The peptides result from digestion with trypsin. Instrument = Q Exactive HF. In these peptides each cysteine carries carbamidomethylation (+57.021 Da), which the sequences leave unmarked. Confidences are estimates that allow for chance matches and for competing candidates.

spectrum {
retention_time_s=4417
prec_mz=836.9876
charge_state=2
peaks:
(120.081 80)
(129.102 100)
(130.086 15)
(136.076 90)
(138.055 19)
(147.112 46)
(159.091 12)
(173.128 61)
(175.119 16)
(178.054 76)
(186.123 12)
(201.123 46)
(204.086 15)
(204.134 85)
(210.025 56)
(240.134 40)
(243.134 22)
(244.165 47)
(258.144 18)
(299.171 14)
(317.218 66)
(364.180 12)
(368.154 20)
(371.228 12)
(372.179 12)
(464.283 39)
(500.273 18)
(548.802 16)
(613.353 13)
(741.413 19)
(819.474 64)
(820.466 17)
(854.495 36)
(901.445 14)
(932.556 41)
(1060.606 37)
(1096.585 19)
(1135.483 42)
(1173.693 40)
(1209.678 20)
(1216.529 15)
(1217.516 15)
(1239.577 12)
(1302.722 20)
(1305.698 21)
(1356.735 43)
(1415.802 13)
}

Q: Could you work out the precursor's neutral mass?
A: By the relation M = (m/z − 1.00728) × 2, M is 1671.961 Da.

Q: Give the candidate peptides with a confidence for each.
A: KELELQIGNALFIGK
Chance of being right: 0.99

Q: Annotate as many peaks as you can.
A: 120.081 imm F, 129.102 y1-H2O, 130.086 y1-NH3, 147.112 y1, 186.123 y2-H2O, 204.134 y2, 240.134 b2-H2O, 243.134 internal EL, 258.144 b2, 299.171 internal QIG, 317.218 y3, 371.228 b3, 464.283 y4, 500.273 b4, 548.802 b10^2, 613.353 b5, 741.413 b6, 819.474 y8, 854.495 b7, 932.556 y9, 1060.606 y10, 1096.585 b10, 1173.693 y11, 1209.678 b11, 1302.722 y12, 1356.735 b12, 1415.802 y13

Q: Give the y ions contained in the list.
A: y1, y2, y3, y4, y8, y9, y10, y11, y12 and y13.

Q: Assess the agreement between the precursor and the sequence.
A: The deviation from the calculated m/z of 836.9853 is +2.8 ppm.

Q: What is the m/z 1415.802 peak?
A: The ion y13 accounts for m/z 1415.802: the last 13 residues (LELQIGNALFIGK), charge 1+.

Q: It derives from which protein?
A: Thyroxine-binding globulin (SERPINA7, P05543), residues 124 to 138.